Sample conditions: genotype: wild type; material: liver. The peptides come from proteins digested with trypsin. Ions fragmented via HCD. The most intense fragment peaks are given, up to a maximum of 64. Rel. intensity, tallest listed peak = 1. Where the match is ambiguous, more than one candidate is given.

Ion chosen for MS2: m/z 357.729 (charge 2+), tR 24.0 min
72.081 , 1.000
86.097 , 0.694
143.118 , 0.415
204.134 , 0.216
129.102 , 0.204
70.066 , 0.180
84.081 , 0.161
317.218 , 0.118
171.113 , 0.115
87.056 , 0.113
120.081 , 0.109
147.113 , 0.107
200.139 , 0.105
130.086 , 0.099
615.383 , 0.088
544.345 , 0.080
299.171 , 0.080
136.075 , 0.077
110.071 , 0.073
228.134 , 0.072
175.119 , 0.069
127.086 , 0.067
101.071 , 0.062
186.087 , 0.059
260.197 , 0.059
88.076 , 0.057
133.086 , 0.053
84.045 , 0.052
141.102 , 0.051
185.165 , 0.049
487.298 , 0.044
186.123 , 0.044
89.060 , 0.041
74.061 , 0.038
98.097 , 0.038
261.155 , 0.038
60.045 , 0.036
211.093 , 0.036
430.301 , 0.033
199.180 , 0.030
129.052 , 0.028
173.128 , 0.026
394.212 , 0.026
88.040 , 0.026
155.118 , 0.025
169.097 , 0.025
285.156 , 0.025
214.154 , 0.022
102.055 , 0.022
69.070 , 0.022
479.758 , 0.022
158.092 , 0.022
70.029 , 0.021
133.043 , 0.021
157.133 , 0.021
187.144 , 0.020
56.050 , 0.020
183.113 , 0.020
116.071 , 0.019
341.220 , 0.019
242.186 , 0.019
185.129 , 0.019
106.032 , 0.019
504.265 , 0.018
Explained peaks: nothing assigned
Call: no peptide assigned